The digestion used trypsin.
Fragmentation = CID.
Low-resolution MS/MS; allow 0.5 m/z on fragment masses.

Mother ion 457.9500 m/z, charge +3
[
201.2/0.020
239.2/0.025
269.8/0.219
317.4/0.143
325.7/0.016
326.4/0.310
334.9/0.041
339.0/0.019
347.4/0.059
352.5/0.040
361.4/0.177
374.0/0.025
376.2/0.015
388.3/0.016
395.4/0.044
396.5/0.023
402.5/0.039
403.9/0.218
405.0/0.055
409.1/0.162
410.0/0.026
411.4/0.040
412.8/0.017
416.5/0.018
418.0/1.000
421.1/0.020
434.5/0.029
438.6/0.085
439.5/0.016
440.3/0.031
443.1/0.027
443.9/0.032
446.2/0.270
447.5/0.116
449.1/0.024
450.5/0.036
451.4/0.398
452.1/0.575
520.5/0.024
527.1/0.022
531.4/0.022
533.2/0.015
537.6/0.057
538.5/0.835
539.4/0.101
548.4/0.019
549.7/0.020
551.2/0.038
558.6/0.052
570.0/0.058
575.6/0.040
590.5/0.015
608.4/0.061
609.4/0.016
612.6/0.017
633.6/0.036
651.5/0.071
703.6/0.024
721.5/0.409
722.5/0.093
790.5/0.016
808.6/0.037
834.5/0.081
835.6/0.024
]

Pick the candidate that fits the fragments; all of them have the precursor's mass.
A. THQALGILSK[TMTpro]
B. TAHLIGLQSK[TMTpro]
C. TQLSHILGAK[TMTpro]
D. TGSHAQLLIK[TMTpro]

A, namely THQALGILSK[TMTpro].

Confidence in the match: 95%
Ion assignments: [(239.2, "b2"), (269.8, "y2++"), (326.4, "y3++"), (361.4, "b7++"), (409.1, "b8-H2O++"), (411.4, "y5++"), (418.0, "b8++"), (451.4, "y1"), (452.1, "precursor-H2O+++"), (520.5, "y2-H2O"), (538.5, "y2"), (539.4, "y2 iso1"), (608.4, "b6"), (609.4, "b6 iso1"), (633.6, "y3-H2O"), (651.5, "y3"), (721.5, "b7"), (722.5, "b7 iso1"), (834.5, "b8"), (835.6, "b8 iso1")]